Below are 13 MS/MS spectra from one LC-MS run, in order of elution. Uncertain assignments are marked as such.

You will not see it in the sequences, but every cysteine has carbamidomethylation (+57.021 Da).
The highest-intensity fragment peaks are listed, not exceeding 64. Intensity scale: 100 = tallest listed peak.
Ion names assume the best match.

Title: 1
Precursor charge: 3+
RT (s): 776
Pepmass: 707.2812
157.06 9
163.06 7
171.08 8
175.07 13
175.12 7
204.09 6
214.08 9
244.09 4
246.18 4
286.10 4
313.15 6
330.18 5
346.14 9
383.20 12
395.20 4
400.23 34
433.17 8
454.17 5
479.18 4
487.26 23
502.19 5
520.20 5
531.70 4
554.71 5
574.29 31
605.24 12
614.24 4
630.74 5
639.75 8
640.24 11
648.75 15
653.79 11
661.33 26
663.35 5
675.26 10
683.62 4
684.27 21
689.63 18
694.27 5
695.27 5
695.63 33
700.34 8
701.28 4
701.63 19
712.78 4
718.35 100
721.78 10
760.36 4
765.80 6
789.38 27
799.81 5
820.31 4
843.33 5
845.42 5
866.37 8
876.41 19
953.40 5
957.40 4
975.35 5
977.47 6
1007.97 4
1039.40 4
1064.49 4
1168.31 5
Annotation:
- 246.18: y2
- 866.37: y8
- 953.40: y9
- 975.35: b10-18
- 531.70: b11-18^2+
- 701.28: precursor-18^3+
Peptide candidates:
- [Gln->pyro-Glu]-QGHHSSSDSSSSSSDSDTDVK (confidence 0.60)
Observed mass: 2118.822 Da

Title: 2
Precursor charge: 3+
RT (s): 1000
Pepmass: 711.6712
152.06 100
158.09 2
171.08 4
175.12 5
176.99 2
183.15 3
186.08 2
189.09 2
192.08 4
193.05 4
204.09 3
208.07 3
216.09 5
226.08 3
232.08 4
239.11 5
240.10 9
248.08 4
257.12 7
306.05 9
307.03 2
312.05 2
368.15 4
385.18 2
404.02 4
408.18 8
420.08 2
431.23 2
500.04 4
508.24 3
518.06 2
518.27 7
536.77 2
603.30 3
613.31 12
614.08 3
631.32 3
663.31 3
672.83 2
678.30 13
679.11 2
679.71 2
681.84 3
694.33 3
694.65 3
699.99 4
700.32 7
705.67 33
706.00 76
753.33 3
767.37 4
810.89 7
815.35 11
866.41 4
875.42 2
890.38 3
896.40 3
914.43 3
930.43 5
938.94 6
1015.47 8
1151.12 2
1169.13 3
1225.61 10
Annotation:
- 175.12: y1
- 431.23: y5
- 518.27: y6
- 678.30: y7
- 815.35: y8
- 408.18: y8^2+
- 914.43: y9
- 1015.47: y10
- 508.24: y10^2+
- 1225.61: y12
- 613.31: y12^2+
- 681.84: y13^2+
- 767.37: y15^2+
- 810.89: y16^2+
- 938.94: y18^2+
- 257.12: b2
- 385.18: b3
- 158.09: y1-17
- 672.83: y13-18^2+
- 866.41: y17-17^2+
- 930.43: y18-17^2+
- 239.11: b2-18
- 240.10: b2-17
- 368.15: b3-17
- 753.33: b7-18
- 890.38: b8-18
- 705.67: precursor-18^3+
- 706.00: precursor-17^3+
Peptide candidates:
- QQQQSGNHPITVHCSAGAGR (confidence 0.99)
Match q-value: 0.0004
Observed mass: 2131.992 Da

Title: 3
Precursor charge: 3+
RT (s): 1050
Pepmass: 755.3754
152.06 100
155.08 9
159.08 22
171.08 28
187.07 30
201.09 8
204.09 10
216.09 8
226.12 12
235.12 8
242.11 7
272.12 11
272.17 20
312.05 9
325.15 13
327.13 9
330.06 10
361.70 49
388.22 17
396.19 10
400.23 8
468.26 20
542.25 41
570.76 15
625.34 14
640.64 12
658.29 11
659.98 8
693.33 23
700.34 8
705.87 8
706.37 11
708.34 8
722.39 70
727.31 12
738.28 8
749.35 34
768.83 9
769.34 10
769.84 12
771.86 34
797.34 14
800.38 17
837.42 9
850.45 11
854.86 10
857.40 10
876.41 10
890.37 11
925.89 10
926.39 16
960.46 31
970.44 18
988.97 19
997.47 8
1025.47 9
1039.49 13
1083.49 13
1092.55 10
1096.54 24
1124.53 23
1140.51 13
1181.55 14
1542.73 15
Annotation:
- 272.17: y2
- 400.23: y3
- 625.34: y5
- 722.39: y6
- 361.70: y6^2+
- 850.45: y7
- 1092.55: y10
- 700.34: b10
- 1542.73: b20
- 771.86: b20^2+
- 226.12: b3-17
Peptide candidates:
- KGGGAASGGGVASSGAGGQQPPQQPR (confidence 0.90)
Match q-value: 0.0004
Observed mass: 2263.104 Da

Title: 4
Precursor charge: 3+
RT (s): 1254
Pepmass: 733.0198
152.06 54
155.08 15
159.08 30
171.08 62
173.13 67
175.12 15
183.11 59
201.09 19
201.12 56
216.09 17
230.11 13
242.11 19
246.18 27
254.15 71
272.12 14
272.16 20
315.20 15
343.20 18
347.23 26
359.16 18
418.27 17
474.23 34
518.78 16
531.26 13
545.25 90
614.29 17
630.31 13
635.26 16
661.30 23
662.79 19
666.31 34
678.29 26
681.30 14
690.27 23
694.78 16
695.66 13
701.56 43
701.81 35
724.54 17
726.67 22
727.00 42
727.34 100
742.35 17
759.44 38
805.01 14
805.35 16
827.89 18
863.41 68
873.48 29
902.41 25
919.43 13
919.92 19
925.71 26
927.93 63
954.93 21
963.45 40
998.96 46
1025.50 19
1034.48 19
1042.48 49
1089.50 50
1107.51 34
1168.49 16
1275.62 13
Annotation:
- 246.18: y2
- 347.23: y3
- 418.27: y4
- 759.44: y8
- 873.48: y9
- 1275.62: y12
- 827.89: y15^2+
- 863.41: y16^2+
- 927.93: y17^2+
- 963.45: y18^2+
- 998.96: y19^2+
- 666.31: y19^3+
- 1042.48: y20^2+
- 201.12: b2
- 272.16: b3
- 343.20: b4
- 662.79: b12^2+
- 954.93: y18-17^2+
- 183.11: b2-18
- 254.15: b3-18
- 173.13: a2
- 315.20: a4
- 727.34: precursor-17^3+
- 159.08: int(SA)
- 201.09: int(AE)
- 230.11: int(SAA)
- 272.12: int(AAE)
- 359.16: int(SAAE)
Peptide candidates:
- LSAAEAQNHCNQNGGNLATVK (confidence 0.99)
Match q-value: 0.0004
Observed mass: 2196.038 Da

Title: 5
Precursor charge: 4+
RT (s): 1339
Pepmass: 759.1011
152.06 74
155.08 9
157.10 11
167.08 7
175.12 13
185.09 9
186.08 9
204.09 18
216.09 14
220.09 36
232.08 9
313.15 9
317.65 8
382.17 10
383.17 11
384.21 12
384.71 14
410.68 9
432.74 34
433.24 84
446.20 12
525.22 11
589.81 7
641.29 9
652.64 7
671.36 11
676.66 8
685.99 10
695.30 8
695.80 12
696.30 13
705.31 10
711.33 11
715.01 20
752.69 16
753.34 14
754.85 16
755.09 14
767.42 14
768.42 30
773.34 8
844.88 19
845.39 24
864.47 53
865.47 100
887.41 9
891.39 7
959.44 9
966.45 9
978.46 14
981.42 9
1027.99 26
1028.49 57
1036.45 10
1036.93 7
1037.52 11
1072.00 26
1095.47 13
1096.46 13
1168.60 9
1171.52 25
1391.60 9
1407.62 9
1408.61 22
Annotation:
- 175.12: y1
- 773.34: y7
- 959.44: y9
- 1171.52: y11
- 754.85: y14^2+
- 1072.00: y20^2+
- 715.01: y20^3+
- 525.22: b5
- 382.17: b7^2+
- 410.68: b8^2+
- 891.39: b9
- 446.20: b9^2+
Peptide candidates:
- HGAVCHTGAPDATLHTVHPDSVSSSYSSR (confidence 0.90)
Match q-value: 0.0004
Observed mass: 3032.375 Da

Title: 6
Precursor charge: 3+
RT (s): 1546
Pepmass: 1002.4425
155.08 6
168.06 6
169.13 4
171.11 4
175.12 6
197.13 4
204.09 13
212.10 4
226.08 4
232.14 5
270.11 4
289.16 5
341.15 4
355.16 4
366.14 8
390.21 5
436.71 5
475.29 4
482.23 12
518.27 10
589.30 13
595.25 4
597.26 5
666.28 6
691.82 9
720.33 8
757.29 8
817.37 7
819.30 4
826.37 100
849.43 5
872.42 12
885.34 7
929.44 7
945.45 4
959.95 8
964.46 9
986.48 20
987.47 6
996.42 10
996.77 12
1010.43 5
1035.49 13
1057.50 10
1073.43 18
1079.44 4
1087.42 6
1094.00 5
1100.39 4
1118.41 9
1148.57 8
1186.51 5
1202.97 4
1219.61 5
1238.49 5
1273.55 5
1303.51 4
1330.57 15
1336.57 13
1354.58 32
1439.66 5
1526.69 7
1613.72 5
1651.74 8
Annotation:
- 175.12: y1
- 232.14: y2
- 289.16: y3
- 390.21: y4
- 518.27: y6
- 589.30: y7
- 872.42: y10
- 436.71: y10^2+
- 929.44: y11
- 1057.50: y13
- 691.82: y17^2+
- 1439.66: y18
- 720.33: y18^2+
- 1651.74: y20
- 826.37: y20^2+
- 959.95: y23^2+
- 1094.00: y27^2+
- 819.30: b10
- 1087.42: b14
- 1354.58: b17
- 817.37: y20-18^2+
- 1336.57: b17-18
- 996.77: precursor-17^3+
- 155.08: int(GP)
- 212.10: int(GPG)
- 270.11: int(DGP)
- 341.15: int(ADGP)
- 355.16: int(PGEA)
Peptide candidates:
- GTGGSTGDADGPGGPGIPDGPGGNAGGPGEAGATGGR (confidence 0.90)
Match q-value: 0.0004
Observed mass: 3004.306 Da
Further peaks fit a co-eluting peptide: LGNNEACSSCHCSPVGSLSTQCDSYGR/3 at m/z 1001.74, with b2 171.11, y4 482.23, y5 597.26, y6 757.29, y7 885.34, y9 1073.43, y10 1186.51, y11 1273.55, y12 1330.57, y14 1526.69, y15 1613.72

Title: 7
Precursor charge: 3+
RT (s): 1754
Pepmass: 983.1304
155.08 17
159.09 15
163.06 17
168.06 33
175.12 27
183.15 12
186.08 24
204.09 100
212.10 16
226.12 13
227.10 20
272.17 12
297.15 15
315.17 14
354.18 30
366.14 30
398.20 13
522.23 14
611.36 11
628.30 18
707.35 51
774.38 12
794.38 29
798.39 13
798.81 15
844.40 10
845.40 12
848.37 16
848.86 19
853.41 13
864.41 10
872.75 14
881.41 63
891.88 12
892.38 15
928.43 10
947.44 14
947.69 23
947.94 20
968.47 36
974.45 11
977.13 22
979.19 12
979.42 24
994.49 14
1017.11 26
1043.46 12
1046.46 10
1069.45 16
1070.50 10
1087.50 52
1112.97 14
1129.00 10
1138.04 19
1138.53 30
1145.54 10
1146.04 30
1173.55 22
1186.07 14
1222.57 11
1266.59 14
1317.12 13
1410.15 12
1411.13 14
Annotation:
- 175.12: y1
- 272.17: y2
- 1087.50: y19^2+
- 1138.04: y20^2+
- 1173.55: y21^2+
- 1266.59: y22^2+
- 1317.12: y23^2+
- 1410.15: y25^2+
- 315.17: b3
- 774.38: b7
- 611.36: y5-17
- 297.15: b3-18
- 398.20: b4-18
- 853.41: b8-18
- 977.13: precursor-18^3+
- 159.09: Imm-W
- 1138.53: y20^2+ M+1
Peptide candidates:
- KGETWATPNCSEATCEGNNVISLRPR (confidence 0.90)
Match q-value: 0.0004
Observed mass: 2946.369 Da

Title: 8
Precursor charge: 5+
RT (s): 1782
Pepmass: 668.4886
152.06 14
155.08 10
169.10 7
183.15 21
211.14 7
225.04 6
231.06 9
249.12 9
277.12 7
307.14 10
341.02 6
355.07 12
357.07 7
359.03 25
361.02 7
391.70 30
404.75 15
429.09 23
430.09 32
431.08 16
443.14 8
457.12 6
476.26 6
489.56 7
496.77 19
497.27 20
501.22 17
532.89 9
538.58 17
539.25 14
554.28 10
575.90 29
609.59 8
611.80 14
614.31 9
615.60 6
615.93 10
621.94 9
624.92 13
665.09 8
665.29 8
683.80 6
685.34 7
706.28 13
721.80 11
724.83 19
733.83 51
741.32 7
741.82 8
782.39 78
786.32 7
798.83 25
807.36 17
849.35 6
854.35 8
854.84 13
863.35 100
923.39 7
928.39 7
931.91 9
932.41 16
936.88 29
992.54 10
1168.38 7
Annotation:
- 307.14: y2
- 501.22: y4
- 614.31: y5
- 685.34: y6
- 782.39: y7
- 391.70: y7^2+
- 992.54: y9
- 496.77: y9^2+
- 554.28: y10^2+
- 611.80: y11^2+
- 733.83: y13^2+
- 489.56: y13^3+
- 807.36: y14^2+
- 538.58: y14^3+
- 155.08: b2
- 683.80: b12^2+
- 741.32: b13^2+
- 798.83: b14^2+
- 532.89: b14^3+
- 863.35: b15^2+
- 575.90: b15^3+
- 936.88: b16^2+
- 624.92: b16^3+
- 706.28: b18^3+
- 724.83: y13-18^2+
- 854.35: b15-18^2+
- 854.84: b15-17^2+
- 665.09: precursor-17^5+
- 169.10: int(PA)
- 183.15: int(PL-28)
- 211.14: int(PL)
- 231.06: int(DD)
- 249.12: int(EF-28)
- 277.12: int(EF)
- 443.14: int(DDDP)
- 476.26: int(PAIGH)
- 497.27: y9^2+ M+1
- 665.29: precursor-17^5+ M+1
- 741.82: b13^2+ M+1
Peptide candidates:
- GPPQQHGHHNEFDDEFEDDDPLPAIGHCK (confidence 0.99)
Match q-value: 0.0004
Observed mass: 3337.407 Da

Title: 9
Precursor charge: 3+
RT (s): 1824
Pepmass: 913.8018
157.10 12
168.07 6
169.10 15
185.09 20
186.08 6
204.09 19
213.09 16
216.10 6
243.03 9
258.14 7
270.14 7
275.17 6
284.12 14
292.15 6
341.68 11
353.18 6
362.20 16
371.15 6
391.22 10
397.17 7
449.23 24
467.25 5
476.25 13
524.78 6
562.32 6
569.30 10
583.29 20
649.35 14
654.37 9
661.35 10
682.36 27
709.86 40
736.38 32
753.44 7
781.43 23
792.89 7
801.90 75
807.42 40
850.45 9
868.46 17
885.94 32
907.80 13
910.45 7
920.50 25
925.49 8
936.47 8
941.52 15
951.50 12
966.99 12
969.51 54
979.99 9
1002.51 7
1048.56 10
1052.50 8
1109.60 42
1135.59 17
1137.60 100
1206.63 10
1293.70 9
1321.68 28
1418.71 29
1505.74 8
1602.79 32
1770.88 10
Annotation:
- 275.17: y2
- 362.20: y3
- 449.23: y4
- 562.32: y5
- 649.35: y6
- 736.38: y7
- 807.42: y8
- 920.50: y9
- 1048.56: y10
- 524.78: y10^2+
- 1135.59: y11
- 1206.63: y12
- 1418.71: y14
- 709.86: y14^2+
- 1505.74: y15
- 1602.79: y16
- 801.90: y16^2+
- 1770.88: y18
- 885.94: y18^2+
- 936.47: y19^2+
- 979.99: y20^2+
- 583.29: b5
- 292.15: b5^2+
- 682.36: b6
- 341.68: b6^2+
- 781.43: b7
- 391.22: b7^2+
- 868.46: b8
- 969.51: b9
- 1137.60: b11
- 569.30: b11^2+
- 1321.68: b13
- 661.35: b13^2+
- 910.45: b18^2+
- 966.99: b19^2+
- 1002.51: b20^2+
- 258.14: y2-17
- 792.89: y16-18^2+
- 850.45: b8-18
- 951.50: b9-18
- 476.25: b9-18^2+
- 654.37: a6
- 753.44: a7
- 941.52: a9
- 1109.60: a11
- 1293.70: a13
- 907.80: precursor-18^3+
- 157.10: int(PS-28)
- 169.10: int(PA)
- 185.09: int(PS)
- 213.09: int(PD)
- 216.10: int(SQ)
- 270.14: int(TPA)
- 284.12: int(PDA)
- 353.18: int(PAPS)
- 371.15: int(SPDA)
- 397.17: int(PSPD)
Peptide candidates:
- RTPNNVVSTPAPSPDASQLASSLSSQK (confidence 0.99)
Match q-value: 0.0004
Observed mass: 2738.384 Da

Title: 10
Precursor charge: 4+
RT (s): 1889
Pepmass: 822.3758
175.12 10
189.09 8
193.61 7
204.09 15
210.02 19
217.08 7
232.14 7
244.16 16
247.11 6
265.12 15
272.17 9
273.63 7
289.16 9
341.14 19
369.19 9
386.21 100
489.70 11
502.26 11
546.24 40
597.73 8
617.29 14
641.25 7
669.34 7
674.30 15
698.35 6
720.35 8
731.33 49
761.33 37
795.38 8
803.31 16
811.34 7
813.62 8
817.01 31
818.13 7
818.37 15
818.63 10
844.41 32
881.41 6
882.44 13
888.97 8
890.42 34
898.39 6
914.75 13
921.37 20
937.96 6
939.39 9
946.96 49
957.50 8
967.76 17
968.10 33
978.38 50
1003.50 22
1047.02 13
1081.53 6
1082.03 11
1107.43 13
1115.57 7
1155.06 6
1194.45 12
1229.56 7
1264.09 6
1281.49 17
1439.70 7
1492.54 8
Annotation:
- 175.12: y1
- 232.14: y2
- 289.16: y3
- 386.21: y4
- 193.61: y4^2+
- 546.24: y5
- 273.63: y5^2+
- 674.30: y6
- 761.33: y7
- 921.37: y8
- 978.38: y9
- 489.70: y9^2+
- 1107.43: y10
- 1194.45: y11
- 597.73: y11^2+
- 1281.49: y12
- 641.25: y12^2+
- 898.39: b8
- 1229.56: b11
- 1439.70: b13
- 720.35: b13^2+
- 890.42: b17^2+
- 946.96: b18^2+
- 1003.50: b19^2+
- 669.34: b19^3+
- 1047.02: b20^2+
- 698.35: b20^3+
- 1155.06: b22^2+
- 967.76: b27^3+
- 369.19: y4-17
- 795.38: b15-18^2+
- 881.41: b17-18^2+
- 937.96: b18-18^2+
- 1081.53: b21-18^2+
- 1082.03: b21-17^2+
- 265.12: a2
- 189.09: int(SE-28)
- 217.08: int(SE)
- 341.14: int(PAGD)
- 968.10: b27^3+ M+1
Peptide candidates:
- EYADSFGKPPHPIPAGDILSSEGCSQCPGGR (confidence 0.99)
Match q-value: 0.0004
Observed mass: 3285.474 Da

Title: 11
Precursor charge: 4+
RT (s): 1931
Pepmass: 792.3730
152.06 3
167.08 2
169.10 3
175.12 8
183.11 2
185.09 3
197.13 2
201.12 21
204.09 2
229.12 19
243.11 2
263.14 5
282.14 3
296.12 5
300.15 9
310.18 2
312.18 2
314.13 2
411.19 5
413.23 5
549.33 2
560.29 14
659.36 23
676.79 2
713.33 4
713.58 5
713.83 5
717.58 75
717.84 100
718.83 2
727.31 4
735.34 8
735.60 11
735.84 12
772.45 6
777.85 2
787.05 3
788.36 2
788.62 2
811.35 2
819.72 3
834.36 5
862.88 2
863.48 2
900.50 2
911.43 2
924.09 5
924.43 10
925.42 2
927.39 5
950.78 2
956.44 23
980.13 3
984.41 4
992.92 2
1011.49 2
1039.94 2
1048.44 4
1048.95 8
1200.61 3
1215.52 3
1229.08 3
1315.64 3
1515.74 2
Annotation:
- 175.12: y1
- 312.18: y2
- 413.23: y3
- 560.29: y4
- 659.36: y5
- 772.45: y6
- 900.50: y7
- 1200.61: y10
- 1315.64: y11
- 1515.74: y13
- 1229.08: y21^2+
- 819.72: y21^3+
- 924.09: y24^3+
- 956.44: y25^3+
- 717.58: y25^4+
- 980.13: y26^3+
- 735.34: y26^4+
- 229.12: b2
- 300.15: b3
- 282.14: b3-18
- 201.12: a2
- 296.12: int(PSE-18)
- 314.13: int(PSE)
- 411.19: int(PPSE)
- 717.84: y25^4+ M+1
- 735.60: y26^4+ M+1
- 735.84: y26^4+ M+2
- 924.43: y24^3+ M+1
Peptide candidates:
- DLAPPSEPSESFQEHTVDGENQIVFTHR (confidence 0.99)
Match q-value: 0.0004
Observed mass: 3165.463 Da

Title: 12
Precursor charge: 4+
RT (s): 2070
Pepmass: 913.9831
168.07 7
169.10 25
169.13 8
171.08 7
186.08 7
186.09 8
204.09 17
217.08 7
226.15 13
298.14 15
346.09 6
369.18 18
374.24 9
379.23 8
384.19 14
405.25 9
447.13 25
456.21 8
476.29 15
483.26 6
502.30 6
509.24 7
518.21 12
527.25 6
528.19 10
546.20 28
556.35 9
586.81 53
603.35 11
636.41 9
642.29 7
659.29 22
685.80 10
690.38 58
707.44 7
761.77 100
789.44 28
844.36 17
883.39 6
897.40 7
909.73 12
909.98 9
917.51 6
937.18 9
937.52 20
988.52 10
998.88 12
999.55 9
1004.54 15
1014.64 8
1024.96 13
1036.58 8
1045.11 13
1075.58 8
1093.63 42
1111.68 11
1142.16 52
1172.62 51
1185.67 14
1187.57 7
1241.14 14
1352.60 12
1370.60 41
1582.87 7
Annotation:
- 374.24: y3
- 502.30: y4
- 603.35: y5
- 690.38: y6
- 789.44: y7
- 917.51: y8
- 1004.54: y9
- 1075.58: y10
- 1172.62: y11
- 586.81: y11^2+
- 1582.87: y15
- 1045.11: y20^2+
- 1093.63: y21^2+
- 1142.16: y22^2+
- 761.77: y22^3+
- 1185.67: y23^2+
- 937.18: y28^3+
- 998.88: y30^3+
- 1036.58: y31^3+
- 217.08: b2
- 447.13: b4
- 546.20: b5
- 659.29: b6
- 844.36: b8
- 1370.60: b14
- 1241.14: b25^2+
- 528.19: b5-18
- 897.40: b9-18
- 1352.60: b14-18
- 518.21: a5
- 909.73: precursor-17^4+
- 169.10: int(AP)
- 186.09: int(GQ)
- 226.15: int(PK)
- 298.14: int(PAE)
- 346.09: int(DDD)
- 369.18: int(APAE)
- 379.23: int(PPIA)
- 384.19: int(PASQ)
- 405.25: int(PPPI)
- 456.21: int(PAEAS)
- 476.29: int(PPPIA)
- 483.26: int(PASQV)
- 636.41: int(PKPVTI)
- 909.98: precursor-17^4+ M+1
- 937.52: y28^3+ M+1
Peptide candidates:
- TDDDVIGQAPAEASPPPIAPKPVTIPASQVSTQNLK (confidence 0.99)
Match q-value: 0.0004
Observed mass: 3651.903 Da

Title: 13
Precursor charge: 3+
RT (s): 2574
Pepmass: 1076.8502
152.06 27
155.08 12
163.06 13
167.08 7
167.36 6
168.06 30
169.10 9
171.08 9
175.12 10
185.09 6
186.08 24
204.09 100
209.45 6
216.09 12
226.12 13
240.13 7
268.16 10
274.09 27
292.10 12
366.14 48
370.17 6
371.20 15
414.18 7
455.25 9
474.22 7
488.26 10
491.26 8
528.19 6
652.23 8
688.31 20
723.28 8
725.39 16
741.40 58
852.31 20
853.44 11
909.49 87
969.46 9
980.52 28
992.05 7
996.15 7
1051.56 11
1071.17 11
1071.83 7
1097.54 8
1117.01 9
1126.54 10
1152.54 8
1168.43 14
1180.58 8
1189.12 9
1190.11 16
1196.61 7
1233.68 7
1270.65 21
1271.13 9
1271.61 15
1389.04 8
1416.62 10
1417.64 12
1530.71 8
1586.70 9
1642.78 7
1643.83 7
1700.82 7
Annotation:
- 175.12: y1
- 488.26: y4
- 741.40: y7
- 371.20: y7^2+
- 909.49: y9
- 455.25: y9^2+
- 980.52: y10
- 1051.56: y11
- 1586.70: y17
- 1189.12: y25^2+
- 652.23: b6
- 723.28: b7
- 852.31: b8
- 1416.62: b14
- 1642.78: b16
- 1071.17: precursor-17^3+
- 226.12: int(APG)
- 240.13: int(AAP)
- 268.16: int(PLG)
- 1417.64: b14 M+1
Peptide candidates:
- FCTGGEAEPSPLGLLLSCGSGSAAPAPGVGQQR (confidence 0.90)
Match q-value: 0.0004
Observed mass: 3227.529 Da

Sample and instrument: The digesting enzyme was trypsin. Precursors were fragmented using HCD.